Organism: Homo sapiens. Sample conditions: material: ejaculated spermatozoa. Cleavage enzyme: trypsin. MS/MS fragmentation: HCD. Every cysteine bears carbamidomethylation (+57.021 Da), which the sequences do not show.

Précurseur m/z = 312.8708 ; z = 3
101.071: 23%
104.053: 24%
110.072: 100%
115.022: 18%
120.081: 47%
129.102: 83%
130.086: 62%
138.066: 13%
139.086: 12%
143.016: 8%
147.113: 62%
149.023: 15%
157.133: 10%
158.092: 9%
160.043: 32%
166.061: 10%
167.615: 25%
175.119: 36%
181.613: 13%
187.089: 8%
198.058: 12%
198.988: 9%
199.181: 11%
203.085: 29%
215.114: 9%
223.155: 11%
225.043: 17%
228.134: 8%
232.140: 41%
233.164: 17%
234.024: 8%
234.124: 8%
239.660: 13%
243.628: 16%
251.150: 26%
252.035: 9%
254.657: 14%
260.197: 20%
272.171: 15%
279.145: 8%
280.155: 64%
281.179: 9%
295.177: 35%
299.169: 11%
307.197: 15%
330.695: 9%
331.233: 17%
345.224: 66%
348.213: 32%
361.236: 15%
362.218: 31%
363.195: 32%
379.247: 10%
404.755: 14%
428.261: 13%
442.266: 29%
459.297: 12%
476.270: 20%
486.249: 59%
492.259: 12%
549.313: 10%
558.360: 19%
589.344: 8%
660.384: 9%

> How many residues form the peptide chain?
8 residues in total.

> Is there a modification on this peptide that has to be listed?
No, none.

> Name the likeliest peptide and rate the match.
KLHVQALK (0.99)

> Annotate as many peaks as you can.
101.071 -> imm. Q, 110.072 -> imm. H, 129.102 -> y1-H2O, 130.086 -> y1-NH3, 147.113 -> y1, 181.613 -> b3-NH3²⁺, 239.660 -> b4²⁺, 260.197 -> y2, 295.177 -> b5-NH3²⁺, 299.169 -> int(VQA), 307.197 -> precursor-NH3³⁺, 330.695 -> b6-NH3²⁺, 331.233 -> y3, 348.213 -> y6²⁺, 361.236 -> b3-H2O, 362.218 -> b3-NH3, 379.247 -> b3, 404.755 -> y7²⁺, 442.266 -> y4-NH3, 459.297 -> y4, 558.360 -> y5, 589.344 -> b5-NH3, 660.384 -> b6-NH3

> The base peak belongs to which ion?
At m/z 110.072 the ion is imm. H, which denotes the immonium ion of histidine.